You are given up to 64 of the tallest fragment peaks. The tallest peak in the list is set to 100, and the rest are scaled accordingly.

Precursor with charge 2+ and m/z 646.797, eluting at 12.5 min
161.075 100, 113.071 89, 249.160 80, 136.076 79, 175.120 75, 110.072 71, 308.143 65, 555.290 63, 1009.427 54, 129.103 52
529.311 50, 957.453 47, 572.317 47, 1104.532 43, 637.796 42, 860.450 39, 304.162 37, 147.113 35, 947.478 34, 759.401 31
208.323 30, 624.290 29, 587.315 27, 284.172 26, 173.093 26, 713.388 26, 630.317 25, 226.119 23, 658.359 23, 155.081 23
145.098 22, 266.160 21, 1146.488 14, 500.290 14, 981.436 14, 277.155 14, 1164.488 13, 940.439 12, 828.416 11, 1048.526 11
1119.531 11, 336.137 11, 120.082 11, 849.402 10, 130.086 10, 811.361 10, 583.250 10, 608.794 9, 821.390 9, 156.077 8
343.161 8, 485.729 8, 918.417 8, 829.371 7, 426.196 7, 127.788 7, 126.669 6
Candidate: (cam)-MFEDRLC(cam)HK, 70%; M(cam)FEDRLC(cam)HK, 15%
Organism: Schistosoma japonicum
Neutral mass: 1291.579 Da
Fragment assignments for the first candidate: {"110.072": "imm(H)", "120.082": "imm(F)", "129.103": "y1-H2O+", "130.086": "y1-NH3+", "147.113": "y1+", "161.075": "a1+", "266.160": "y2-H2O+", "284.172": "y2+", "308.143": "a2+", "336.137": "b2+", "426.196": "y3-H2O+", "637.796": "precursor-H2O++", "713.388": "y5+", "828.416": "y6+", "849.402": "b6+", "940.439": "y7-NH3+", "957.453": "y7+", "981.436": "a7+", "1009.427": "b7+", "1104.532": "y8+", "1146.488": "b8+"}

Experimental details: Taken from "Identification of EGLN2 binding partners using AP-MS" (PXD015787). This one is from Homo sapiens. Experimental condition: material: cell lysate GST pull-down; extract: GST affinity purification, tryptic peptides. Cleavage enzyme: trypsin. Instrument: Q Exactive; fragmentation: HCD.